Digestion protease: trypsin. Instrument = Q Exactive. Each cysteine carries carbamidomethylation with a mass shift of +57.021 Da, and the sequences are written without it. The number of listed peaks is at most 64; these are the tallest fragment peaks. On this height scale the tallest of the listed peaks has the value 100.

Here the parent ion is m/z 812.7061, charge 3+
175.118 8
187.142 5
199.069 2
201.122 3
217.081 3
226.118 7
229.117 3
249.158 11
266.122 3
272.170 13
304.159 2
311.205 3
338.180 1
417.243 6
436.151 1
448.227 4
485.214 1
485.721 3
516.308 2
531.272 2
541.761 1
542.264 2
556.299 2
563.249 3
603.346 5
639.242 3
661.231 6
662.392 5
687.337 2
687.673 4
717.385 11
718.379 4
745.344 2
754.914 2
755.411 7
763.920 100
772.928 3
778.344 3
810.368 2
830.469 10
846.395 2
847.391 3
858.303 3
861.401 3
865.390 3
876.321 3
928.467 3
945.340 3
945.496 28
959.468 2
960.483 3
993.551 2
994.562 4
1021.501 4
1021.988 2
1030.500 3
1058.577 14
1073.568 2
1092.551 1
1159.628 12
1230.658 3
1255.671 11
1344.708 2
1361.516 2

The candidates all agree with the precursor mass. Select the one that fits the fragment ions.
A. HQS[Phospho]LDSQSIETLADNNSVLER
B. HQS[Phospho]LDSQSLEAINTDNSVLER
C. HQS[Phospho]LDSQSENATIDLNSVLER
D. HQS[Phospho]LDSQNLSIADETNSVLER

HQS[Phospho]LDSQSENATIDLNSVLER, labeled C.

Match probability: 98%
Ion assignments:
y1	175.118
b2	266.122
y2	304.159
y3	417.243
b4-H3PO4	448.227
y4	516.308
b5-H3PO4	563.249
y5	603.346
b11++	639.242
b5	661.231
y6	717.385
b7-H3PO4	778.344
y7	830.469
b7-H2O	858.303
b7	876.321
y8-NH3	928.467
b8-H2O	945.340
y8	945.496
y9	1058.577
y10	1159.628
y11	1230.658
y12	1344.708